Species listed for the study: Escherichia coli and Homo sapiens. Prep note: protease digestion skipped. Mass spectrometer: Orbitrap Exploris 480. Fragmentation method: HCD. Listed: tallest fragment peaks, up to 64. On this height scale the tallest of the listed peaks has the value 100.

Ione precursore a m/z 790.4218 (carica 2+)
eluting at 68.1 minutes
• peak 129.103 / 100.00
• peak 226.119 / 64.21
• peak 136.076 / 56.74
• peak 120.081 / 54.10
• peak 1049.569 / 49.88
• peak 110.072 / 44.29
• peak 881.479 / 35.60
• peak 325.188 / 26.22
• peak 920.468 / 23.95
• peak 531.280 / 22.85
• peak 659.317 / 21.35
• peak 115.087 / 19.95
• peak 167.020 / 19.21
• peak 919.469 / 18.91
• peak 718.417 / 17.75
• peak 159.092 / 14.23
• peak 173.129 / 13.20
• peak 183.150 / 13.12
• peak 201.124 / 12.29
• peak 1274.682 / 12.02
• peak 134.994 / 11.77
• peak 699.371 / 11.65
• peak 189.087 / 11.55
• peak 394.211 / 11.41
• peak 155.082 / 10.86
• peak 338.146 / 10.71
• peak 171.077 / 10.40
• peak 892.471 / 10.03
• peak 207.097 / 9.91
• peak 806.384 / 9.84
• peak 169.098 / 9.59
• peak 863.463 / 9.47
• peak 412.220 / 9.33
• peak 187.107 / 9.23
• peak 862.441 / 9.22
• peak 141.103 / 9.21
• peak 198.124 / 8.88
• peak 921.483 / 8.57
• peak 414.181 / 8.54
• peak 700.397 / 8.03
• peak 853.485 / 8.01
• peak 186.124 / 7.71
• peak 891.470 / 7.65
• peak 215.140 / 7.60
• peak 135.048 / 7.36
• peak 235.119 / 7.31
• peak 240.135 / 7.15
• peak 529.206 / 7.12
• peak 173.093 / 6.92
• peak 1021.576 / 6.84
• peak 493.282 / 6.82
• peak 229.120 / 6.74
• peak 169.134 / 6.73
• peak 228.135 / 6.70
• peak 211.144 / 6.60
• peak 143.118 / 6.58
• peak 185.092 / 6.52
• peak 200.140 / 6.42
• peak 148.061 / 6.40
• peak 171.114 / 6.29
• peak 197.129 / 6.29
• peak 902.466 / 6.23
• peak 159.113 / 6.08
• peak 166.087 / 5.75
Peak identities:
  207.097 y2 +ST
  531.280 y5 +PQV
  699.371 y7 +PA
  862.441 y8 +Y
  718.417 b6
  881.479 b7 +Y
  1049.569 b9 +PA
  1274.682 b11 +PQ
  189.087 y2-H2O
  863.463 b7-H2O
  853.485 a7
  1021.576 a9
  325.188 int PQV
  394.211 int PAPQ
  412.220 int PQVS
  493.282 int PAPQV
  120.081 imm F
  136.076 imm Y
Best hit: KLEFSIYPAPQVST, 0.90
Monoisotopic mass: 1578.8294 Da; Bonds covered: 5 of 13; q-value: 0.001; Neutral mass: 1578.829 Da; Order not shown by the fragments: K1-I6, P8-A9, P10-Q11, S13-T14